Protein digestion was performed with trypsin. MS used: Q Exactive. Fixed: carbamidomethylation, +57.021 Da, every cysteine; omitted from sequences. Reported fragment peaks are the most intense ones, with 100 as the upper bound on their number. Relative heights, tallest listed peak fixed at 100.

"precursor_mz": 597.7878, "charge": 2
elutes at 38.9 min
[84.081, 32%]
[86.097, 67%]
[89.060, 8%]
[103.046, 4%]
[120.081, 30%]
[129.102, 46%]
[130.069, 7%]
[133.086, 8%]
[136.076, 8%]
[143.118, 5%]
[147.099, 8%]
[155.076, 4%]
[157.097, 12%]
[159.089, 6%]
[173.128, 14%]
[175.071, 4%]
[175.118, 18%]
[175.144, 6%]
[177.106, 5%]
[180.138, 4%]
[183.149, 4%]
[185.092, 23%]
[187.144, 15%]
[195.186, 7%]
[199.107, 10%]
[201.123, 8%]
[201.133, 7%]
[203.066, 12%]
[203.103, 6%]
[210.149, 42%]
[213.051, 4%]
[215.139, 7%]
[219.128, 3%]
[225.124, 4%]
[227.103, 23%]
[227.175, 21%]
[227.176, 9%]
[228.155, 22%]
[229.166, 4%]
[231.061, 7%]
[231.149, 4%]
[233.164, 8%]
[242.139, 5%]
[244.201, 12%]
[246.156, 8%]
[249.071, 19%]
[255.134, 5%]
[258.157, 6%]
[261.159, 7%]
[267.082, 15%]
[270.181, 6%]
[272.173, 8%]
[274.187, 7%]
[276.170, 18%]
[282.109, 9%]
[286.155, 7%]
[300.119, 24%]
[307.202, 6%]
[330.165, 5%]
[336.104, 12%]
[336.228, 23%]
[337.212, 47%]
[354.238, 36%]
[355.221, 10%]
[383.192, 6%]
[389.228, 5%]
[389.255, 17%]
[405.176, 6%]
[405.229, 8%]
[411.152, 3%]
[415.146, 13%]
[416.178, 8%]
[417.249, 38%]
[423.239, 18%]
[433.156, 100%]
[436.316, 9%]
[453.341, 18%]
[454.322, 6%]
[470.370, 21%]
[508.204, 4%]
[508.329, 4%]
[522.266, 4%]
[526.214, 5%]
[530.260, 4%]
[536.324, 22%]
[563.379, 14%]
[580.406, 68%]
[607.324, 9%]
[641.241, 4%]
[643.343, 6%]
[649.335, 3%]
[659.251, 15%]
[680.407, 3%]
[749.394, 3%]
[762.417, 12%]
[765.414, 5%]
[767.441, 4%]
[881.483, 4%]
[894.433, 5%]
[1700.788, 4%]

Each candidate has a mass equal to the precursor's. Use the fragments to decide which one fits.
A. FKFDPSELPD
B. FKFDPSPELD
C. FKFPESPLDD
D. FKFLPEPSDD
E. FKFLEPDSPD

Answer: D
The b and y ions that match come to 2 for A, 2 for B, 4 for C, 8 for D and 6 for E.

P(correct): 99%
Interpreted peaks:
y4: 433.156
Imm-L/I: 86.097
Imm-K-NH3: 84.081
Imm-F: 120.081
internal PSD: 300.119
b4: 536.324
y2: 249.071
b2: 276.170
b3: 423.239
internal KFL: 389.255
y6: 659.251
y4-H2O: 415.146
y3: 336.104
b6: 762.417
internal PSD-H2O: 282.109
b3-H2O: 405.229
y2-H2O: 231.061
b2-H2O: 258.157
internal PEPSD: 526.214
y6-H2O: 641.241
a4: 508.329
b9-H2O++: 522.266